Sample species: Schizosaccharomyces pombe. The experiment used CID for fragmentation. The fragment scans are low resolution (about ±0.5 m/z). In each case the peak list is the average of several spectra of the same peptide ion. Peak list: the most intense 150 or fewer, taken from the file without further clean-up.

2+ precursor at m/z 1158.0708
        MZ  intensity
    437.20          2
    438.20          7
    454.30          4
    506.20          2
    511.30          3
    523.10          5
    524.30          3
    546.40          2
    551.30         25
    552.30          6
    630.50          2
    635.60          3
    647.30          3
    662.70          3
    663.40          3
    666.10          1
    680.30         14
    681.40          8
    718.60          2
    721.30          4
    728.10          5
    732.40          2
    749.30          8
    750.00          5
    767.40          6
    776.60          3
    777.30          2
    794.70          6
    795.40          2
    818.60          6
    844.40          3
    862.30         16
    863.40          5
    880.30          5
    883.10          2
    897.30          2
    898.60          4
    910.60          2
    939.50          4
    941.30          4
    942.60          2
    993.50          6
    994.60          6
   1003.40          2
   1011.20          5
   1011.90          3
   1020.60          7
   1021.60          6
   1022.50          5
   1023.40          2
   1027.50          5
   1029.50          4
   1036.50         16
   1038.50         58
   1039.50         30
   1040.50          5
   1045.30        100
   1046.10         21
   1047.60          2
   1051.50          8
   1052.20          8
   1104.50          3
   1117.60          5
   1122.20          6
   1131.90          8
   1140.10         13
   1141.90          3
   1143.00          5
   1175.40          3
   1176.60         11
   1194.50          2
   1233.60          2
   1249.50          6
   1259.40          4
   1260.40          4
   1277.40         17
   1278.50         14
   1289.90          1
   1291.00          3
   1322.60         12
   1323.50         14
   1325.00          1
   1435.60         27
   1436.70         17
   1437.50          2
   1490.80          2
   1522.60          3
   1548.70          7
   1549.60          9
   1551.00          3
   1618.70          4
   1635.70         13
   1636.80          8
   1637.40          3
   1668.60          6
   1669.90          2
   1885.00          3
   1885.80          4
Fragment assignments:
| m/z | ion |
|---|---|
| 438.20 | b4 |
| 523.10 | a5 |
| 546.40 | y5 |
| 551.30 | b5 |
| 552.30 | b5 iso1 |
| 647.30 | y6 |
| 680.30 | b6 |
| 681.40 | b6 iso1 |
| 749.30 | b7-H2O |
| 767.40 | b7 |
| 777.30 | y7-NH3 |
| 862.30 | b8-H2O |
| 880.30 | b8 |
| 939.50 | y16 2+ |
| 941.30 | y8 |
| 993.50 | b9 |
| 1038.50 | y9 |
| 1039.50 | y9 iso1 |
| 1045.30 | y18 2+ |
| 1175.40 | y10 |
| 1249.50 | a11 |
| 1259.40 | b11-H2O |
| 1277.40 | b11 |
| 1278.50 | b11 iso1 |
| 1322.60 | y11 |
| 1435.60 | y12 |
| 1436.70 | y12 iso1 |
| 1548.70 | y13 |
| 1618.70 | y14-NH3 |
| 1635.70 | y14 |
| 1636.80 | y14 iso1 |
| 1668.60 | b14 |
Call: E(-18.01)DPNLESILFHPFFTNGVEK, near certain, 99%
Mods: cyclisation to pyroglutamate on E1
Formula: C108H155N25O32
Explained intensity: 60%
Cleavages seen: 12 of 19
Source protein: 6-phosphogluconate dehydrogenase, decarboxylating (SPBC660.16, P78812)
Protein positions: 384-403
Organism: Schizosaccharomyces pombe
Residues whose order the peaks leave open: E1-D2, P3-N4, N16-K20